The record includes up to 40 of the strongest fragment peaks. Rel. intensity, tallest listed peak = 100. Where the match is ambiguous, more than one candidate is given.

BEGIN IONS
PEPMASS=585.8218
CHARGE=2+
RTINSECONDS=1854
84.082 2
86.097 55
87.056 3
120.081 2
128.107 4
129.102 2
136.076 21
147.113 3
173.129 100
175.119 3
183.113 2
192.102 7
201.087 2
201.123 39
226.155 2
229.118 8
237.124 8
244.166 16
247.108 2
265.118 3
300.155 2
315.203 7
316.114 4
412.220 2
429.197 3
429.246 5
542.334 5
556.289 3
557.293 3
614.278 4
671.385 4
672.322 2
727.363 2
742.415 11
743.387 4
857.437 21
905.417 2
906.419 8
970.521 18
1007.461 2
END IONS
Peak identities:
imm. K-NH3: 84.082
imm. L/I: 86.097
imm. N: 87.056
y1-H2O: 129.102
y1: 147.113
a2: 173.129
b2-H2O: 183.113
int(AE): 201.087
b2: 201.123
y2-H2O: 226.155
int(ID): 229.118
y2: 244.166
int(IDA): 300.155
y3: 315.203
int(DAE): 316.114
y4-NH3: 412.220
int(IDAE): 429.197
y4: 429.246
y5: 542.334
y7: 742.415
y8: 857.437
y9: 970.521
What it could be:
  SIIDAELNAPK (prob. 0.99)
PTMs: none; Calculated mass: 1169.6292 Da; Mass error: -0.1 ppm; Protein match: Lipoprotein (MXAN_4966, Q1D2K1); Protein positions: 350-360; Residues the ladder does not order: S1-I2, A5-E6

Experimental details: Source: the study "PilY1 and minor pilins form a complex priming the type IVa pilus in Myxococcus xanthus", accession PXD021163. Organism of origin: Myxococcus xanthus DK 1622. Enzymatic digestion was performed using trypsin. Run on Q Exactive.